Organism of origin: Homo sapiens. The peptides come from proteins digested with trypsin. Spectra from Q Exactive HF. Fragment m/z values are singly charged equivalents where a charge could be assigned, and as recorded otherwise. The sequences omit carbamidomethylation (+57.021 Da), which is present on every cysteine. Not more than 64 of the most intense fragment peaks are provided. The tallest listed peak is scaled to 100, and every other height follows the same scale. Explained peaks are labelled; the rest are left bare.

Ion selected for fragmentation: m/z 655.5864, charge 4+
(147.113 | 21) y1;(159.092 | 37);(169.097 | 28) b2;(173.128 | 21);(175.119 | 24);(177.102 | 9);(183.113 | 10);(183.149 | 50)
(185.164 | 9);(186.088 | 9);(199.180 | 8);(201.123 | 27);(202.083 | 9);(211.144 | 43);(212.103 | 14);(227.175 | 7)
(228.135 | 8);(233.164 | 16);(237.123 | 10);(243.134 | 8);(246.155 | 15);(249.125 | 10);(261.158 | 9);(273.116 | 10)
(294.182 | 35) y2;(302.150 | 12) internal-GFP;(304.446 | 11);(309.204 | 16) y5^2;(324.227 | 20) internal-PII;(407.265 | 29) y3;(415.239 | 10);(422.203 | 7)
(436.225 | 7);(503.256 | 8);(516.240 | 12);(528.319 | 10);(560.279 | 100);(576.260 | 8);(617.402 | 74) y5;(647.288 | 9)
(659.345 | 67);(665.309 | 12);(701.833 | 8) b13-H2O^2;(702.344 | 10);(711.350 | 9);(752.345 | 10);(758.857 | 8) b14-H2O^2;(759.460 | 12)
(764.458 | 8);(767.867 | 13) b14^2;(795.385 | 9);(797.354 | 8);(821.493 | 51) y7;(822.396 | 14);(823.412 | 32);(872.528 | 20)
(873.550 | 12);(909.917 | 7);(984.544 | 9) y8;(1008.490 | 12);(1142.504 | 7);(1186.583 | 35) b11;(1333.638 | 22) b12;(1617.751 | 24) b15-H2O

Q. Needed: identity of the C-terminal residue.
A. That is lysine (K).

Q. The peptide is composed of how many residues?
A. 23 residues.

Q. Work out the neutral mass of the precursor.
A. Computed: 2618.316 Da. Method: (m/z − 1.00728) × 4.

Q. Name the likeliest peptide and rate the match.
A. APITSLHEAHEFSNTYGFPIIFK
Est. probability: 99%
Runners-up: n/a

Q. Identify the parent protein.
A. Pyruvate carboxylase, mitochondrial (PC, P11498), residues 172 to 194.

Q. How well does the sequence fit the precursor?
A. The error is -0.2 ppm, given a calculated m/z of 655.5865.